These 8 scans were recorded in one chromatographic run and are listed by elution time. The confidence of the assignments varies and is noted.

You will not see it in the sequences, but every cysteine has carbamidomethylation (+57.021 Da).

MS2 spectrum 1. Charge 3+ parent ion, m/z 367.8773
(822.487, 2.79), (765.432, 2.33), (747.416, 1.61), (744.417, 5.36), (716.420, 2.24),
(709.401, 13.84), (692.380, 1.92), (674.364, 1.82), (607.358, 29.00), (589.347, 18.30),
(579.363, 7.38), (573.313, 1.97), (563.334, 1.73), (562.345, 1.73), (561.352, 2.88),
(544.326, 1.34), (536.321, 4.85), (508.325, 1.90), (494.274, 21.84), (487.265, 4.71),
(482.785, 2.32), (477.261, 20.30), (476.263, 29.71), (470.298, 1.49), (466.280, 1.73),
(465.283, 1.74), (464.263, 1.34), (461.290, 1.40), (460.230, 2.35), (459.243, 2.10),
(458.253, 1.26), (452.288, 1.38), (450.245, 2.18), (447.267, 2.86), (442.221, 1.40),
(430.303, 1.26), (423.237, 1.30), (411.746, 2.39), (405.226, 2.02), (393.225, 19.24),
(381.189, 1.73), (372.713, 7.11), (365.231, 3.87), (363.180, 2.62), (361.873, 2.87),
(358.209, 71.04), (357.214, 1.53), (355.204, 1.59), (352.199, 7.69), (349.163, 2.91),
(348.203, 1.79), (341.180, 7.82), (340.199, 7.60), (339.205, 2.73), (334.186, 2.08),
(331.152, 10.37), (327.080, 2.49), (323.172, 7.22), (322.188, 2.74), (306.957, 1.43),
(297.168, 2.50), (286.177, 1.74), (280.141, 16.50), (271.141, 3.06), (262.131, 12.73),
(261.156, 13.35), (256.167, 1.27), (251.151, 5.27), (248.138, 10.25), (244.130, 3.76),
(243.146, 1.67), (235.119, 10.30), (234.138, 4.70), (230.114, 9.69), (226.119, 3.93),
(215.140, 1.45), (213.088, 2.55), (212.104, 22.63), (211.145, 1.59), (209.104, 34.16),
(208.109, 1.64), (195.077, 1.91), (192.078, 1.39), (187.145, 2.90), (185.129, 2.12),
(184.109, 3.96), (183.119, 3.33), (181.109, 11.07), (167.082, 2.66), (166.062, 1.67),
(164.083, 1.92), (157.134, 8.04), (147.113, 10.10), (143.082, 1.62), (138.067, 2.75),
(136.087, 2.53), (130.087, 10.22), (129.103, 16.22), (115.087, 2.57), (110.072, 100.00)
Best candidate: HAAITLHPNK
P(correct): 99%
Not ruled out: n/a
Molecular formula: C49H80N16O13
Precursor error: +0.9 ppm
Marked peaks: immonium H at 110.07, internal AA-CO at 115.09, y1-H2O at 129.10, y1-NH3 at 130.09, internal AA at 143.08, y1 at 147.11, internal AI-CO at 157.13, a2 at 181.11, internal PN-CO at 184.11, internal AI at 185.13, internal IT-CO at 187.15, b2 at 209.10, internal PN at 212.10, internal IT at 215.14, internal HP at 235.12, y2-H2O at 243.15, y2-NH3 at 244.13, y4++ at 248.14, internal LH at 251.15, internal AAI at 256.17, y2 at 261.16, b3-H2O at 262.13, b3 at 280.14, internal AIT at 286.18, internal TLH-H2O at 334.19, y3-H2O at 340.20, y3-NH3 at 341.18, internal LHP at 348.20, internal HPN at 349.16, internal TLH at 352.20, y6++ at 355.20, internal AAIT at 357.21, y3 at 358.21, precursor-H2O+++ at 361.87, a4 at 365.23, b7++ at 372.71, b4 at 393.23, y7++ at 411.75, y8++ at 447.27, internal ITLH at 465.28, a5 at 466.28, b5-H2O at 476.26, y4-H2O at 477.26, y9++ at 482.79, b5 at 494.27, a6 at 579.36, b6-H2O at 589.35, b6 at 607.36, y6-NH3 at 692.38, y6 at 709.40, a7 at 716.42, b7 at 744.42, y7 at 822.49

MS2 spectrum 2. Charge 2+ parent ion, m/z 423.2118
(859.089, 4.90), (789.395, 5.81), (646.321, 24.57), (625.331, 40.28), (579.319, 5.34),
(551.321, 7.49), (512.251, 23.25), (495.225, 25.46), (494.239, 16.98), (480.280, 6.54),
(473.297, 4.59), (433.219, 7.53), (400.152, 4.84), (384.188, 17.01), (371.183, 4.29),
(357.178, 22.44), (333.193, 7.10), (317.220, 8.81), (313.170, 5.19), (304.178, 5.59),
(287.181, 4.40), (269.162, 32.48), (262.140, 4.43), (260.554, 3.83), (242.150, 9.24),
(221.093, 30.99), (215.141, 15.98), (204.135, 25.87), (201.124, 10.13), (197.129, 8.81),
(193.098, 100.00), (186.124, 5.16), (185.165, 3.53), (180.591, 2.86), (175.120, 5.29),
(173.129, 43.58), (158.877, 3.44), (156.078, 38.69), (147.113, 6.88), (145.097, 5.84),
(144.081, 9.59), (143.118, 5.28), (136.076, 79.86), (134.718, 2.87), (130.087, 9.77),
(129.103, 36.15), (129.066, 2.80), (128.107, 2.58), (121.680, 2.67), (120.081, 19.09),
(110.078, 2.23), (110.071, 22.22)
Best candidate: GYIQDLH
P(correct): 99%
Not ruled out: n/a
Molecular formula: C38H56N10O12
Precursor error: +1.3 ppm
Marked peaks: immonium H at 110.07, immonium Y at 136.08, y1 at 156.08, a2 at 193.10, b2 at 221.09, internal IQ at 242.15, y2 at 269.16, y5++ at 313.17, internal IQD at 357.18, y3 at 384.19, y4-H2O at 494.24, y4-NH3 at 495.23, y4 at 512.25, y5 at 625.33

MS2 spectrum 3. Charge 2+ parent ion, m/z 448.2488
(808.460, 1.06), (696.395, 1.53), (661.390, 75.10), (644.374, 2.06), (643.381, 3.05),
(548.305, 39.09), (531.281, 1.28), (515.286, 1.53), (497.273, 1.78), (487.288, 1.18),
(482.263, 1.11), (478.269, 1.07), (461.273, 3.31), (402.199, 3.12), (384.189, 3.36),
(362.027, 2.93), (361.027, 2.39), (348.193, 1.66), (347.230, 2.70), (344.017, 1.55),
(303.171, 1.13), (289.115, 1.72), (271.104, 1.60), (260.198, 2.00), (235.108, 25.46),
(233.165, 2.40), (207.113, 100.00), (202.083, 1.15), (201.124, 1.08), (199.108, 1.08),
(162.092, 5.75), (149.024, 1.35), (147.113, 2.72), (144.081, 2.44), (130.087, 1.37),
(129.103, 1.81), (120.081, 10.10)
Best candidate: SFLSNSLK
P(correct): 50%
Not ruled out: SFISNSLK, 50%
The I/L forms fit the peaks equally well.
Marked peaks for the first candidate: immonium F at 120.08, y1-H2O at 129.10, y1-NH3 at 130.09, y1 at 147.11, internal LS at 201.12, internal SN at 202.08, a2 at 207.11, b2 at 235.11, y2 at 260.20, internal SNS-H2O at 271.10, internal SNS at 289.12, y3 at 347.23, b3 at 348.19, internal LSNS at 402.20, y4 at 461.27, y5-NH3 at 531.28, y5 at 548.31, y6-H2O at 643.38, y6 at 661.39, y7 at 808.46

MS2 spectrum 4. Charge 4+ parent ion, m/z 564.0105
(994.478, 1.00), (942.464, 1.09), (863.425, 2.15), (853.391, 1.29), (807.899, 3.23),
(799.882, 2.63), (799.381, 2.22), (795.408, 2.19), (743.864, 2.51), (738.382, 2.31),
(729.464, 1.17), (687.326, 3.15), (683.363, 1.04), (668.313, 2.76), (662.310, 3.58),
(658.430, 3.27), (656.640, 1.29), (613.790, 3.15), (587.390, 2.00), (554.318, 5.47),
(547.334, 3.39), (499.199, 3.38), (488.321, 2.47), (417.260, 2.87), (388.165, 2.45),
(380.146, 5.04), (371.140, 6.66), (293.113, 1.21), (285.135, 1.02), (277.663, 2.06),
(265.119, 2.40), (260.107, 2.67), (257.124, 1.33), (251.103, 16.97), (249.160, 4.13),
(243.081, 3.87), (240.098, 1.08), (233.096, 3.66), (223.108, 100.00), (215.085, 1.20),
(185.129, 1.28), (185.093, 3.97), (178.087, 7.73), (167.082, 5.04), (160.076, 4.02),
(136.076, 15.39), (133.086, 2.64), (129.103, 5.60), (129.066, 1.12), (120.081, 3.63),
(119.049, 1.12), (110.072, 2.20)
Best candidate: SYEMQQLFHENYEHNRK
P(correct): 99%
Not ruled out: n/a
Molecular formula: C98H141N29O31S
Precursor error: +2.7 ppm
Marked peaks: immonium H at 110.07, immonium F at 120.08, y1-H2O at 129.10, immonium Y at 136.08, a2 at 223.11, b2-H2O at 233.10, b2 at 251.10, internal QQ at 257.12, internal MQ at 260.11, internal YE-CO at 265.12, y4++ at 277.66, internal FH at 285.14, internal YE at 293.11, b3 at 380.15, internal MQQ at 388.17, y3 at 417.26, y4 at 554.32, y9++ at 613.79, y15+++ at 668.31, y5 at 683.36, y10++ at 687.33, y11++ at 743.86, y12-NH3++ at 799.38, y12-NH3++ iso1 at 799.88, y12++ at 807.90, y7-H2O at 942.46

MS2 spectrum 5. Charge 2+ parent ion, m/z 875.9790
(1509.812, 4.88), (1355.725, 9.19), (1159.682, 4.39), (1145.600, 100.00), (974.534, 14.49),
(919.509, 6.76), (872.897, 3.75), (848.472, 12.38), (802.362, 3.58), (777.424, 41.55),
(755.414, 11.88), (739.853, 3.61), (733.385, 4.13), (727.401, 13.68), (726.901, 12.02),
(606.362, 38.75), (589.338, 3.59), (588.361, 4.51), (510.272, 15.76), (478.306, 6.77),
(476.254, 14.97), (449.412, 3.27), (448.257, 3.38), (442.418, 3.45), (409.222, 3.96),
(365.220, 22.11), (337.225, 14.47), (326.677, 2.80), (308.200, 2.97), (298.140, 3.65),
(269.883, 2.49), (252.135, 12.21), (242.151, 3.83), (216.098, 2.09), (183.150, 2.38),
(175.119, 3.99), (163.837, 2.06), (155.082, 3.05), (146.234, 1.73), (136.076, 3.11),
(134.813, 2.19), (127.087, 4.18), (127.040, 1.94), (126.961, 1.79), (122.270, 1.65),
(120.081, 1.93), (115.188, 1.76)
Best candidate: LQGPPLPEAAPGITSFR
P(correct): 99%
Not ruled out: n/a
Molecular formula: C80H127N21O23
Precursor error: +1.2 ppm
Marked peaks: immonium F at 120.08, internal GP-CO at 127.09, internal GP at 155.08, y1 at 175.12, b2 at 242.15, internal GPP at 252.14, internal PEA at 298.14, internal PPL at 308.20, internal GPPL at 365.22, y3 at 409.22, b5-NH3 at 476.25, y4 at 510.27, b6-H2O at 588.36, b6-NH3 at 589.34, b6 at 606.36, y14++ at 726.90, y14++ iso1 at 727.40, y15++ at 755.41, y7 at 777.42, y8 at 848.47, y9 at 919.51, b10 at 974.53, y11 at 1145.60, y13 at 1355.73, y15 at 1509.81

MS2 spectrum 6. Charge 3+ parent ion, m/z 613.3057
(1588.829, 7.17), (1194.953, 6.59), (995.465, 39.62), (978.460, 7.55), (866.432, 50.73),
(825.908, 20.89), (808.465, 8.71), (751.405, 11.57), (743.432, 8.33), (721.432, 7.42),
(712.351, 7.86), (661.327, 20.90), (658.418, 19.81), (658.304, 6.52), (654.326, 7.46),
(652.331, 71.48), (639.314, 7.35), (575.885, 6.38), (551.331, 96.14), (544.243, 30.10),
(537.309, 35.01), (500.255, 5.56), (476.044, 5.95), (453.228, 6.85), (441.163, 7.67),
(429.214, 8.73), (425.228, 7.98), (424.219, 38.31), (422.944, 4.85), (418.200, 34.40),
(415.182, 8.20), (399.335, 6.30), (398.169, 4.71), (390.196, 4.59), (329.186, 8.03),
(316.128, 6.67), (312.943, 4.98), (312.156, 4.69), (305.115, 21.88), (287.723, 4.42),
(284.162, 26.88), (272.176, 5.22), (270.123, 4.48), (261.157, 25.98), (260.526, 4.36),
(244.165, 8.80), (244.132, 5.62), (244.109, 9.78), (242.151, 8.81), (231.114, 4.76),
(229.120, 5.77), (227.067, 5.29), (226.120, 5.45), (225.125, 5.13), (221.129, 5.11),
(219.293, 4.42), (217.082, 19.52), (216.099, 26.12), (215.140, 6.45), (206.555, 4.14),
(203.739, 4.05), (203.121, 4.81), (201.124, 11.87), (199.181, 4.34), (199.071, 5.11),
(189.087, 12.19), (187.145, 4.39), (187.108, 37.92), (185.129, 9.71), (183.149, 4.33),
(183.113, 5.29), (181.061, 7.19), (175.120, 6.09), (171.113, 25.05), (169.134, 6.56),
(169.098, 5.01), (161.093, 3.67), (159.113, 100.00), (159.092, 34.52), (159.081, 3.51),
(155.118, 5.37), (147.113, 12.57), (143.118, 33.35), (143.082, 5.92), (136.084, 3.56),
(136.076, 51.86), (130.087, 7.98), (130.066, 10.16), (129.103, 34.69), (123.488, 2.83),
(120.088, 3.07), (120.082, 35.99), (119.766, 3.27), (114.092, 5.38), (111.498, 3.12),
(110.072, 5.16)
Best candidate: TSIQGWGLEDVDLYNK
P(correct): 99%
Not ruled out: n/a
Molecular formula: C82H124N20O28
Precursor error: +3.2 ppm
Marked peaks: y1-H2O at 129.10, y1-NH3 at 130.09, immonium Y at 136.08, y1 at 147.11, immonium W at 159.09, a2 at 161.09, b2 at 189.09, y2-NH3 at 244.13, y2 at 261.16, b3-H2O at 284.16, internal GLED at 415.18, y3 at 424.22, y4 at 537.31, y5 at 652.33, b7-H2O at 712.35, y6 at 751.41, y7 at 866.43, y8-NH3 at 978.46, y8 at 995.47

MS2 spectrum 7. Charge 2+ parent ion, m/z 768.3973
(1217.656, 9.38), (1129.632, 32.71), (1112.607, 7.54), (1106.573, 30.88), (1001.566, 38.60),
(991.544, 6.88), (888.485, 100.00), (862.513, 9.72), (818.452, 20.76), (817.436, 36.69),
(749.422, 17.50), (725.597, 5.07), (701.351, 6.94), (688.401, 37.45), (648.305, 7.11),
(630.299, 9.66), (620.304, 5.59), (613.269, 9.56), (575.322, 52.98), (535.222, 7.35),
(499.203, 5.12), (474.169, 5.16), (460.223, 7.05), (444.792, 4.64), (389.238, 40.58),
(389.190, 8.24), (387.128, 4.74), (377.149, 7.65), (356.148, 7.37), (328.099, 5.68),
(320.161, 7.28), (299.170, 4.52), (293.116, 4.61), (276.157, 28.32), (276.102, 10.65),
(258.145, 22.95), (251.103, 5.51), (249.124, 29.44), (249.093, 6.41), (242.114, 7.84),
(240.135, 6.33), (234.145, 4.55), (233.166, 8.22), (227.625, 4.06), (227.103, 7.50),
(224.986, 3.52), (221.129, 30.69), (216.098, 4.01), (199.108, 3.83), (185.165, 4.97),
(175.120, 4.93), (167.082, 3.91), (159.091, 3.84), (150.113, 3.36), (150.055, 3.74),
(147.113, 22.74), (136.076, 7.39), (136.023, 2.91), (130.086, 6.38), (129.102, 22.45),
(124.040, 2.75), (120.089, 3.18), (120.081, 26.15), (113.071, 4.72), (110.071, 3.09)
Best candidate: ASTM[+15.9949]QLAELWLEK
P(correct): 99%
Not ruled out: n/a
Molecular formula: C68H110N16O22S
Precursor error: +6.5 ppm
Marked peaks: y1-H2O at 129.10, y1-NH3 at 130.09, y1 at 147.11, immonium W at 159.09, b3-H2O at 242.11, internal TM[+15.9949] at 249.09, y2-H2O at 258.15, internal M[+15.9949]Q at 276.10, y2 at 276.16, internal TM[+15.9949]Q at 377.15, y3 at 389.24, internal M[+15.9949]QLA at 460.22, b5 at 535.22, y4 at 575.32, b6-H2O at 630.30, b6 at 648.31, y5 at 688.40, y6 at 817.44, y7 at 888.49, y8 at 1001.57, y9-NH3 at 1112.61, y9 at 1129.63

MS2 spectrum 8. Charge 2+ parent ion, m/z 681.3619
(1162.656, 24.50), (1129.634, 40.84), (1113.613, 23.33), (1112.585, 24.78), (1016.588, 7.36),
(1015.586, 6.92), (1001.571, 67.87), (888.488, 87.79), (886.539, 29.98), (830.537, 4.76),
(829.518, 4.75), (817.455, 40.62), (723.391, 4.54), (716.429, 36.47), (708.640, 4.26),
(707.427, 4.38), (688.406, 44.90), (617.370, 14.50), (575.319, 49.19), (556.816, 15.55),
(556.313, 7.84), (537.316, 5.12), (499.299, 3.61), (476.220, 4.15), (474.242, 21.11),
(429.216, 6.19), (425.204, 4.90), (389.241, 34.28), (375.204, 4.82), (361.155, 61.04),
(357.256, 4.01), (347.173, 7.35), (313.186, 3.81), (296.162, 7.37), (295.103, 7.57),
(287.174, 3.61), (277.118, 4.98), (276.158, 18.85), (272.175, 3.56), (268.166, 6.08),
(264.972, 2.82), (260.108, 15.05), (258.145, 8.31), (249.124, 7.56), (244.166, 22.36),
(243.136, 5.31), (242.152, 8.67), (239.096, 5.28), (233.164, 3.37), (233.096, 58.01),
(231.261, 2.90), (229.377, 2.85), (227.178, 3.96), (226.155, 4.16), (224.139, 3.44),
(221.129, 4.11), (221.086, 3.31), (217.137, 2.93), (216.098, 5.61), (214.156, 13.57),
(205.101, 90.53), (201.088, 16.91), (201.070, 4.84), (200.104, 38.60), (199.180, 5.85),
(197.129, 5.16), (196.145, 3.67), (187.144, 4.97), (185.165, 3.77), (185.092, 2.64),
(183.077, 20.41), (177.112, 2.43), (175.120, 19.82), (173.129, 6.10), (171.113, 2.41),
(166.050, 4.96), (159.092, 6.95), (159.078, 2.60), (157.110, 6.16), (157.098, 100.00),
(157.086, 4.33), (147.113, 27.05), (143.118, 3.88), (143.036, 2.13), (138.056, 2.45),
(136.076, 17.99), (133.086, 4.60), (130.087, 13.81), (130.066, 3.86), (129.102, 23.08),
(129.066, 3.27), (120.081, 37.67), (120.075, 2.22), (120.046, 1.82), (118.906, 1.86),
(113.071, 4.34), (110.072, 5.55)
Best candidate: TMQLAELWLEK
P(correct): 99%
Not ruled out: n/a
Molecular formula: C62H100N14O18S
Precursor error: +2.3 ppm
Marked peaks: y1-H2O at 129.10, y1-NH3 at 130.09, y1 at 147.11, immonium W at 159.09, internal AE-H2O at 183.08, internal AE at 201.09, a2 at 205.10, internal QL-CO at 214.16, b2 at 233.10, internal QL at 242.15, internal EL at 243.14, y2-H2O at 258.15, internal MQ at 260.11, y2 at 276.16, internal QLA at 313.19, b3 at 361.16, y3 at 389.24, internal ELW at 429.22, b4 at 474.24, y9-H2O++ at 556.31, y4 at 575.32, y5 at 688.41, y6 at 817.46, y7 at 888.49, y8 at 1001.57, y9 at 1129.63

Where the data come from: The sample was prepared from Homo sapiens. The technique used to fragment the peptides was HCD.